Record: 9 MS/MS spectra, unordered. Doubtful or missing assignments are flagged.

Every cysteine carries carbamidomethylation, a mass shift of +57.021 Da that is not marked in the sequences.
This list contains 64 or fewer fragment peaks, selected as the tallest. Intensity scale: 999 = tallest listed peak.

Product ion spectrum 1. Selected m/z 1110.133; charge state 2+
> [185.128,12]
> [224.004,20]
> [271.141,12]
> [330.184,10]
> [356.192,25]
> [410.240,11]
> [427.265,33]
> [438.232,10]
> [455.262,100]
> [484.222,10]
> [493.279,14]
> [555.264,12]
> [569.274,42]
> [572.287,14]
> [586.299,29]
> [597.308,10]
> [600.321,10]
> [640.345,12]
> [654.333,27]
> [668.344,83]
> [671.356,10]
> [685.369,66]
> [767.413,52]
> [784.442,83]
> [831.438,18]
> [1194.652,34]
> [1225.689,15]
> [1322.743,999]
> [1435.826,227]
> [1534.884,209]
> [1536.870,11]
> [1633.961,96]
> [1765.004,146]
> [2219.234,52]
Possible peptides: {"ALGNVMVVIPPLAIGRNDLEK": "highly likely, 90%"}
Annotated peaks:
> [185.128,12] = b2
> [224.004,20] = none
> [271.141,12] = int GNV
> [330.184,10] = int VMV
> [356.192,25] = b4
> [410.240,11] = none
> [427.265,33] = a5
> [438.232,10] = b5-NH3
> [455.262,100] = b5
> [484.222,10] = none
> [493.279,14] = none
> [555.264,12] = none
> [569.274,42] = b6-NH3
> [572.287,14] = none
> [586.299,29] = b6
> [597.308,10] = none
> [600.321,10] = none
> [640.345,12] = none
> [654.333,27] = none
> [668.344,83] = b7-NH3
> [671.356,10] = none
> [685.369,66] = b7
> [767.413,52] = b8-NH3
> [784.442,83] = b8
> [831.438,18] = y7
> [1194.652,34] = none
> [1225.689,15] = y11
> [1322.743,999] = y12
> [1435.826,227] = y13
> [1534.884,209] = y14
> [1536.870,11] = none
> [1633.961,96] = y15
> [1765.004,146] = y16
> [2219.234,52] = none

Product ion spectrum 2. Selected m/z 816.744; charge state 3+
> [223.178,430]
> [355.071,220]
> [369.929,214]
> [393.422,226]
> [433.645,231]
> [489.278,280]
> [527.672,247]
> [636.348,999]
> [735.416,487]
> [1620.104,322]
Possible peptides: {"FDQNSEIAKYLEQFVFAAATR": "about even, 60%"}
Annotated peaks:
> [223.178,430] = none
> [355.071,220] = none
> [369.929,214] = none
> [393.422,226] = none
> [433.645,231] = none
> [489.278,280] = y5
> [527.672,247] = none
> [636.348,999] = y6
> [735.416,487] = y7
> [1620.104,322] = none

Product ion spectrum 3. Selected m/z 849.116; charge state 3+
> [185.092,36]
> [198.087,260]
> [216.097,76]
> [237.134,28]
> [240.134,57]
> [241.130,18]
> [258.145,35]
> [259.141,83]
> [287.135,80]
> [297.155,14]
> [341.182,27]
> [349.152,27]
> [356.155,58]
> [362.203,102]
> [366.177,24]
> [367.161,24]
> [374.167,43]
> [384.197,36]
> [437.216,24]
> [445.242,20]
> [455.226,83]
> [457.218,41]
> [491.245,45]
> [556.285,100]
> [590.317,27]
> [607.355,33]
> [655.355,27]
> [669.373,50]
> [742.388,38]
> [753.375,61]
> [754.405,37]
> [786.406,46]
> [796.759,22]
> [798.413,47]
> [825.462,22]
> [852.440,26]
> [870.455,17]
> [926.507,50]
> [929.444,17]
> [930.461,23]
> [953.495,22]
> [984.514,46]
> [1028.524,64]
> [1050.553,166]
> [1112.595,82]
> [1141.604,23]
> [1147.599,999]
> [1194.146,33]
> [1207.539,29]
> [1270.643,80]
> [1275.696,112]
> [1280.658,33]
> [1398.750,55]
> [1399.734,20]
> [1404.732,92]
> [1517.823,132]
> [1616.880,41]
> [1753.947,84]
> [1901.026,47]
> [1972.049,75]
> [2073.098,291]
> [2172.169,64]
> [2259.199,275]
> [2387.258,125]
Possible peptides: {"GTGASVTAFHVIEKPPTVYVESQK": "almost certain, 99%"}
Annotated peaks:
> [185.092,36] = none
> [198.087,260] = b3-H2O
> [216.097,76] = b3
> [237.134,28] = int HV
> [240.134,57] = none
> [241.130,18] = none
> [258.145,35] = y2-NH3
> [259.141,83] = a4
> [287.135,80] = b4
> [297.155,14] = none
> [341.182,27] = none
> [349.152,27] = none
> [356.155,58] = b5-H2O
> [362.203,102] = y3
> [366.177,24] = none
> [367.161,24] = none
> [374.167,43] = b5
> [384.197,36] = none
> [437.216,24] = none
> [445.242,20] = none
> [455.226,83] = b6-H2O
> [457.218,41] = int TAFH
> [491.245,45] = y4
> [556.285,100] = none
> [590.317,27] = y5
> [607.355,33] = none
> [655.355,27] = none
> [669.373,50] = none
> [742.388,38] = none
> [753.375,61] = y6
> [754.405,37] = none
> [786.406,46] = none
> [796.759,22] = none
> [798.413,47] = none
> [825.462,22] = none
> [852.440,26] = y7
> [870.455,17] = none
> [926.507,50] = none
> [929.444,17] = b10
> [930.461,23] = none
> [953.495,22] = y8
> [984.514,46] = none
> [1028.524,64] = b11
> [1050.553,166] = y9
> [1112.595,82] = none
> [1141.604,23] = b12
> [1147.599,999] = y10
> [1194.146,33] = y22^2+
> [1207.539,29] = none
> [1270.643,80] = b13
> [1275.696,112] = y11
> [1280.658,33] = none
> [1398.750,55] = b14
> [1399.734,20] = none
> [1404.732,92] = y12
> [1517.823,132] = y13
> [1616.880,41] = y14
> [1753.947,84] = y15
> [1901.026,47] = y16
> [1972.049,75] = y17
> [2073.098,291] = y18
> [2172.169,64] = y19
> [2259.199,275] = y20
> [2387.258,125] = y22

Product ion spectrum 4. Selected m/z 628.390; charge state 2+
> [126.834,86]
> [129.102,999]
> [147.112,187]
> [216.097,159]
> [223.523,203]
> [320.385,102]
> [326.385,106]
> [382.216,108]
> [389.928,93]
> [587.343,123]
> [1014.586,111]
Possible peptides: {"KLVSQIAQLQK": "highly likely, 90%"}
Annotated peaks:
> [126.834,86] = none
> [129.102,999] = y1-H2O
> [147.112,187] = y1
> [216.097,159] = none
> [223.523,203] = none
> [320.385,102] = none
> [326.385,106] = none
> [382.216,108] = none
> [389.928,93] = none
> [587.343,123] = y5
> [1014.586,111] = y9

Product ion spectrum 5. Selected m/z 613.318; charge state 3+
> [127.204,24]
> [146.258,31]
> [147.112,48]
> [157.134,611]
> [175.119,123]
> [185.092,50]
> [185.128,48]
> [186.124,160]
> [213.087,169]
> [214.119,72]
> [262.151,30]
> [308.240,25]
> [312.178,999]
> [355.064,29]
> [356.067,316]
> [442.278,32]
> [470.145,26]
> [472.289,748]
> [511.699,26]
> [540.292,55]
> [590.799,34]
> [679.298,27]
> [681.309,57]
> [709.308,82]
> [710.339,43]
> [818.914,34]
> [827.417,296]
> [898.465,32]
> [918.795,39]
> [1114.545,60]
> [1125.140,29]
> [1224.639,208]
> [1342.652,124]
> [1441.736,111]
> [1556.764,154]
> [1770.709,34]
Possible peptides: {"AIPDLTRVSETDLDHR": "highly likely, 90%"}
Annotated peaks:
> [127.204,24] = none
> [146.258,31] = none
> [147.112,48] = none
> [157.134,611] = a2
> [175.119,123] = y1
> [185.092,50] = int PD-CO
> [185.128,48] = b2
> [186.124,160] = none
> [213.087,169] = int PD
> [214.119,72] = none
> [262.151,30] = none
> [308.240,25] = none
> [312.178,999] = y2
> [355.064,29] = none
> [356.067,316] = none
> [442.278,32] = none
> [470.145,26] = none
> [472.289,748] = none
> [511.699,26] = none
> [540.292,55] = y4
> [590.799,34] = none
> [679.298,27] = none
> [681.309,57] = none
> [709.308,82] = none
> [710.339,43] = none
> [818.914,34] = y14-NH3^2+
> [827.417,296] = y14^2+
> [898.465,32] = none
> [918.795,39] = none
> [1114.545,60] = none
> [1125.140,29] = none
> [1224.639,208] = none
> [1342.652,124] = none
> [1441.736,111] = y12
> [1556.764,154] = y13
> [1770.709,34] = none

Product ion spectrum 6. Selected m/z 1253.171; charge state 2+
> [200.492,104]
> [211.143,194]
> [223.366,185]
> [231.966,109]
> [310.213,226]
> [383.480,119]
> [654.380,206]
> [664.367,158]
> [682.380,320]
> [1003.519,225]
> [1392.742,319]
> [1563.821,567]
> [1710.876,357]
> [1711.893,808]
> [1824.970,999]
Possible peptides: {"IGDSPIVLFTASSITDTEVAELVK": "about even, 60%"}
Annotated peaks:
> [200.492,104] = none
> [211.143,194] = none
> [223.366,185] = none
> [231.966,109] = none
> [310.213,226] = int PIV
> [383.480,119] = none
> [654.380,206] = a7
> [664.367,158] = b7-H2O
> [682.380,320] = b7
> [1003.519,225] = y9
> [1392.742,319] = none
> [1563.821,567] = y15
> [1710.876,357] = y16
> [1711.893,808] = none
> [1824.970,999] = none

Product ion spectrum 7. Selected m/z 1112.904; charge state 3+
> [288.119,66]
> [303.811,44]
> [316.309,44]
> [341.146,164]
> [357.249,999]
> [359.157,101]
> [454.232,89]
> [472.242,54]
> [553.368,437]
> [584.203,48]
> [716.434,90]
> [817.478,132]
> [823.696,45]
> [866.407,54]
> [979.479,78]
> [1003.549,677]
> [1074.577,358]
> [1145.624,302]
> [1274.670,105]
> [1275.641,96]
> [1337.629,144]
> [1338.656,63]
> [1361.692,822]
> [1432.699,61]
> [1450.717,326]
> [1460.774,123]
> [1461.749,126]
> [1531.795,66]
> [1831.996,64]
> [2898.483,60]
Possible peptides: {"ETGAIATAEEHNIIGGLGAAVSEAAGETYPVPIK": "highly likely, 90%"}
Annotated peaks:
> [288.119,66] = b3
> [303.811,44] = none
> [316.309,44] = none
> [341.146,164] = b4-H2O
> [357.249,999] = y3
> [359.157,101] = b4
> [454.232,89] = b5-H2O
> [472.242,54] = b5
> [553.368,437] = y5
> [584.203,48] = none
> [716.434,90] = y6
> [817.478,132] = y7
> [823.696,45] = none
> [866.407,54] = none
> [979.479,78] = none
> [1003.549,677] = y9
> [1074.577,358] = y10
> [1145.624,302] = y11
> [1274.670,105] = y12
> [1275.641,96] = none
> [1337.629,144] = b13
> [1338.656,63] = y27-NH3^2+
> [1361.692,822] = y13
> [1432.699,61] = b14-H2O
> [1450.717,326] = b14
> [1460.774,123] = y14
> [1461.749,126] = none
> [1531.795,66] = y15
> [1831.996,64] = none
> [2898.483,60] = none

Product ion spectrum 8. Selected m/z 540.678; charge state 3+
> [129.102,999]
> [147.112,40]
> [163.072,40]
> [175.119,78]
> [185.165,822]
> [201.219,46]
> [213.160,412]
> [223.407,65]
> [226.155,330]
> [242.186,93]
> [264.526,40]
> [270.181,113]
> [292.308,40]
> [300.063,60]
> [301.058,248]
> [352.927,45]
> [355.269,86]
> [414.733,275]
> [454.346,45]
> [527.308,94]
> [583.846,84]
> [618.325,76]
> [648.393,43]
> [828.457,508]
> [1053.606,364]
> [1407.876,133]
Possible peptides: {"LVIKLPKPLKEGER": "highly likely, 90%"}
Annotated peaks:
> [129.102,999] = none
> [147.112,40] = none
> [163.072,40] = none
> [175.119,78] = y1
> [185.165,822] = a2
> [201.219,46] = none
> [213.160,412] = b2
> [223.407,65] = none
> [226.155,330] = int PK
> [242.186,93] = int IK
> [264.526,40] = none
> [270.181,113] = none
> [292.308,40] = none
> [300.063,60] = none
> [301.058,248] = none
> [352.927,45] = none
> [355.269,86] = int IKL
> [414.733,275] = y7^2+
> [454.346,45] = b4
> [527.308,94] = y9^2+
> [583.846,84] = y10^2+
> [618.325,76] = y5
> [648.393,43] = none
> [828.457,508] = y7
> [1053.606,364] = y9
> [1407.876,133] = y12

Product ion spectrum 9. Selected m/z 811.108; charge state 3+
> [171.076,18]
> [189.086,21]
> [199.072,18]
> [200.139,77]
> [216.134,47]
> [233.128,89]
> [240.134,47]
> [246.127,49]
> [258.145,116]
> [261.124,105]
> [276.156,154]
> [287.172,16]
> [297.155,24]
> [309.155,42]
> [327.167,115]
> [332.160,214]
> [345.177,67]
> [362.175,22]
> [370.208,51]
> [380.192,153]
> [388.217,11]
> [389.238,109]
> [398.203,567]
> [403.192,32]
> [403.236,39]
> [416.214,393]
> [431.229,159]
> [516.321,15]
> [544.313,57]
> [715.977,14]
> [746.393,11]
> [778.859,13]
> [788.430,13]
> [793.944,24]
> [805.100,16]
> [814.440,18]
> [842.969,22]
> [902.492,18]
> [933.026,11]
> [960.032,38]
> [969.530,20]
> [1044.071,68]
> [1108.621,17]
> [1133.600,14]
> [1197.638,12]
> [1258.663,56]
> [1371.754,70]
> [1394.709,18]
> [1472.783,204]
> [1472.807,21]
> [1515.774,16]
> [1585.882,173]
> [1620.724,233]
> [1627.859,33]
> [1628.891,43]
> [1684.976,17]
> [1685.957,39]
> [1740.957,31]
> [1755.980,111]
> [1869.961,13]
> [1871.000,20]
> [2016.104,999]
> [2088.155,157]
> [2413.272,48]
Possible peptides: {"ESKAPYAVITLENIRDEIIEK": "almost certain, 99%"}
Annotated peaks:
> [171.076,18] = none
> [189.086,21] = a2
> [199.072,18] = b2-H2O
> [200.139,77] = int KA
> [216.134,47] = int SK
> [233.128,89] = int PY-CO
> [240.134,47] = none
> [246.127,49] = none
> [258.145,116] = y2-H2O
> [261.124,105] = int PY
> [276.156,154] = y2
> [287.172,16] = int SKA
> [297.155,24] = none
> [309.155,42] = none
> [327.167,115] = b3-H2O
> [332.160,214] = int APY
> [345.177,67] = b3
> [362.175,22] = none
> [370.208,51] = none
> [380.192,153] = none
> [388.217,11] = a4
> [389.238,109] = y3
> [398.203,567] = b4-H2O
> [403.192,32] = none
> [403.236,39] = none
> [416.214,393] = b4
> [431.229,159] = int PYAV
> [516.321,15] = none
> [544.313,57] = int PYAVI
> [715.977,14] = none
> [746.393,11] = y6
> [778.859,13] = none
> [788.430,13] = none
> [793.944,24] = none
> [805.100,16] = p-H2O^3+
> [814.440,18] = none
> [842.969,22] = y14^2+
> [902.492,18] = y7
> [933.026,11] = none
> [960.032,38] = y16^2+
> [969.530,20] = none
> [1044.071,68] = y18^2+
> [1108.621,17] = none
> [1133.600,14] = none
> [1197.638,12] = none
> [1258.663,56] = y10
> [1371.754,70] = y11
> [1394.709,18] = none
> [1472.783,204] = none
> [1472.807,21] = y12
> [1515.774,16] = none
> [1585.882,173] = y13
> [1620.724,233] = none
> [1627.859,33] = none
> [1628.891,43] = none
> [1684.976,17] = none
> [1685.957,39] = none
> [1740.957,31] = none
> [1755.980,111] = y15
> [1869.961,13] = none
> [1871.000,20] = none
> [2016.104,999] = y17
> [2088.155,157] = none
> [2413.272,48] = none

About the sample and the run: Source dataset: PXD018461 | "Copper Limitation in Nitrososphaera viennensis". Organism(s): Nitrososphaera viennensis EN76. The protein sample was treated with trypsin for digestion. Instrument of acquisition: Q Exactive Plus. The software merged each recognised isotope cluster into one peak at charge 1.